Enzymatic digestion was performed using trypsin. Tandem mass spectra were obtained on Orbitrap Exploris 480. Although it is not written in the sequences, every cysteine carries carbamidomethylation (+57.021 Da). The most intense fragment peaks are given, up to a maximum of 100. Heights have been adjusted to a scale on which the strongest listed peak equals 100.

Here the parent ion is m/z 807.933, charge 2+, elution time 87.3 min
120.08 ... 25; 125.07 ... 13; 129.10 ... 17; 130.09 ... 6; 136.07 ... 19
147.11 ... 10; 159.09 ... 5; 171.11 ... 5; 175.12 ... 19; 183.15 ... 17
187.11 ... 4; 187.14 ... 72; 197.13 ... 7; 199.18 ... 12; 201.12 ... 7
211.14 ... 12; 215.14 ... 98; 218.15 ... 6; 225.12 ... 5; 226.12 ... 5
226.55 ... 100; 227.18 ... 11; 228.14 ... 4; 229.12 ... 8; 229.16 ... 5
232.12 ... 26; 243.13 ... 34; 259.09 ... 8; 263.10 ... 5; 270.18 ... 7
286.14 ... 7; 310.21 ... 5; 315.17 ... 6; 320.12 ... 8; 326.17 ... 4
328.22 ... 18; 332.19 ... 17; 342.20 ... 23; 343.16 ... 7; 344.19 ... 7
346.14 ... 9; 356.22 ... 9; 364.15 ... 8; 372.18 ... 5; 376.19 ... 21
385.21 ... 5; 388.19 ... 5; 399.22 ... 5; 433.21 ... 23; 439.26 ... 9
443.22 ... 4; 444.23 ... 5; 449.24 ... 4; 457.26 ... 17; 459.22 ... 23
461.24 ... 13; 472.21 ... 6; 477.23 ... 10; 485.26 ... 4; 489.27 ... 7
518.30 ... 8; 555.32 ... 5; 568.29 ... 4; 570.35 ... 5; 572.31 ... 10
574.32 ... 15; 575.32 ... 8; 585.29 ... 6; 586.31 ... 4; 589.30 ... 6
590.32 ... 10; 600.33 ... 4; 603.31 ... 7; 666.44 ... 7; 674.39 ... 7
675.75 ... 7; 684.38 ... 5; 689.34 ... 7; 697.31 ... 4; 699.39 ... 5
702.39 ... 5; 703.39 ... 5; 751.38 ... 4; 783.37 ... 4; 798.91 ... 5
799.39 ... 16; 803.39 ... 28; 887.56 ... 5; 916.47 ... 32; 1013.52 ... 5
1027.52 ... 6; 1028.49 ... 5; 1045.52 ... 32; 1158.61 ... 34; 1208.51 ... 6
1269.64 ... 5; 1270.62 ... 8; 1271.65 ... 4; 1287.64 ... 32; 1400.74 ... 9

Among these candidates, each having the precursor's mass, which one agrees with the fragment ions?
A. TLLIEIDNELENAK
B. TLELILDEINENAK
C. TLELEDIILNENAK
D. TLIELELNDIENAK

The answer is D. Count the b and y ions that match: 11 for A, 10 for B, 9 for C and 17 for D.

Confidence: confident, 99%
Annotation: 129.10: y1-H2O, 130.09: y1-NH3, 147.11: y1, 187.14: a2, 197.13: b2-H2O, 199.18: internal LI-CO, 201.12: y2-NH3, 215.14: b2, 218.15: y2, 225.12: internal IE-H2O, 227.18: internal LI, 228.14: internal LN, 229.12: internal DI, 243.13: internal IE, 310.21: b3-H2O, 315.17: y3-NH3, 328.22: b3, 332.19: y3, 356.22: internal LIE, 372.18: internal ELE, 439.26: b4-H2O, 443.22: y4-H2O, 457.26: b4, 461.24: y4, 485.26: internal IELE, 570.35: b5, 574.32: y5, 689.34: y6, 699.39: b6, 803.39: y7, 916.47: y8, 1027.52: y9-H2O, 1028.49: y9-NH3, 1045.52: y9, 1158.61: y10, 1269.64: y11-H2O, 1270.62: y11-NH3, 1287.64: y11, 1400.74: y12